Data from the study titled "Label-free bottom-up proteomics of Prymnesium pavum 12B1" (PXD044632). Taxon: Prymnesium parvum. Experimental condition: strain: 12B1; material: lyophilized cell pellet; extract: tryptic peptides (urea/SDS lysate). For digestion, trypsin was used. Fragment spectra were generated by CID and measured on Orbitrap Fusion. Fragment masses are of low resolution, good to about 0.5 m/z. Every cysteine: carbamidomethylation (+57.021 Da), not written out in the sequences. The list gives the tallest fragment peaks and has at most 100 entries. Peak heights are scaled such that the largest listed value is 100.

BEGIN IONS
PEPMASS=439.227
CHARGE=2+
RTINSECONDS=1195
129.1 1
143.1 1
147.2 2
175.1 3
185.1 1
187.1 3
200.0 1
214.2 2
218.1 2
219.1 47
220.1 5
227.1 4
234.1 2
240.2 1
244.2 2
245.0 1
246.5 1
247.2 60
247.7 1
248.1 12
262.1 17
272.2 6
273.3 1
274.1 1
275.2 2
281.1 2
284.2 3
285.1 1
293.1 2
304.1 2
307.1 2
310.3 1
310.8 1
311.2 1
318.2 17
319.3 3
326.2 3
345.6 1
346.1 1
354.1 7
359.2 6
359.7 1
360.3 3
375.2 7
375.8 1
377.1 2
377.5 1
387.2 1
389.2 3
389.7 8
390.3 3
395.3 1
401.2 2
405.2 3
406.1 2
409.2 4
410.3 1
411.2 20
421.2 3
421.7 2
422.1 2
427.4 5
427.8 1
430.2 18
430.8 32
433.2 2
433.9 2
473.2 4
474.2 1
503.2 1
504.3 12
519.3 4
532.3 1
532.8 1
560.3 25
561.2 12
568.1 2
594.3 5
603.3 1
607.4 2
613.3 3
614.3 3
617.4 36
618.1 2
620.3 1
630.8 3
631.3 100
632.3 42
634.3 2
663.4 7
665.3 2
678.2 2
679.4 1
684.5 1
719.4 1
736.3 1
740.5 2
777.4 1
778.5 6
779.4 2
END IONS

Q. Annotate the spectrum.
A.
175.1,y1
272.2,y2
359.2,y3
473.2,y4
560.3,y5
631.3,y6
778.5,y7
389.7,y7++
247.2,b2
318.2,b3
405.2,b4
519.3,b5
613.3,y6-H2O
219.1,a2
430.2,prec-H2O++
474.2,y4 13C
561.2,y5 13C
632.3,y6 13C
779.4,y7 13C

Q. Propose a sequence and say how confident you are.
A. VFASNSPR [very high]

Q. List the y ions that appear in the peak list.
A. y1, y2, y3, y4, y5, y6 and y7.

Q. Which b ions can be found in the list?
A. b2, b3, b4 and b5.

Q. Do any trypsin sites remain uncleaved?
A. Zero missed sites.

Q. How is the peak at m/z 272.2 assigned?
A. The ion at m/z 272.2 is y2, corresponding to the last 2 residues (PR), charge 1+.